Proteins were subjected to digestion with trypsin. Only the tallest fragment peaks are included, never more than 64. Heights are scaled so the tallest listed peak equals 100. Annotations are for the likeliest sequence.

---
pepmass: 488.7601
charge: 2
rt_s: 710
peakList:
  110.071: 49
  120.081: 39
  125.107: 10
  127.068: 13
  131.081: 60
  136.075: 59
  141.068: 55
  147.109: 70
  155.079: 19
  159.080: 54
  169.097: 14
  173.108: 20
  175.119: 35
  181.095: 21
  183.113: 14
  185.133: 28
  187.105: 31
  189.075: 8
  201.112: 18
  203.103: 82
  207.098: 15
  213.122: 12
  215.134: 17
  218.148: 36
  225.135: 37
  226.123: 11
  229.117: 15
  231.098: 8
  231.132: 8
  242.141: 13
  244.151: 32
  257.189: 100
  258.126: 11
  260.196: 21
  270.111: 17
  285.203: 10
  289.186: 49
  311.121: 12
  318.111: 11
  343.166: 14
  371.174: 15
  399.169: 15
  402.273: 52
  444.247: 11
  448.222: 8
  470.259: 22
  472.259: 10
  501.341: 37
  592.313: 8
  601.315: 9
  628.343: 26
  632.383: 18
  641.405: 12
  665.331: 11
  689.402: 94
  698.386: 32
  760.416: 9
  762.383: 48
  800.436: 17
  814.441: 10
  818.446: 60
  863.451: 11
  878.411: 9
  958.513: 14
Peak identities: {"218.148": "y(2) +AK", "289.186": "y(3) +A", "402.273": "y(4) +L", "501.341": "y(5) +V", "632.383": "y(6) +M", "689.402": "y(7) +G", "818.446": "y(8) +E", "800.436": "y(8)-H2O", "141.068": "b(2)-H2O", "270.111": "b(3)-H2O", "131.081": "a(2)", "318.111": "EGM internal"}
Sequence: GTEGMVLAAK - 0.99
Modifications: none | Chemical formula: C41H73N11O14S | Error: -0.3 ppm | Share of listed intensity explained: 30% | Bonds covered: 7 of 9 | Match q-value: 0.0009 | Observed mass: 975.506 Da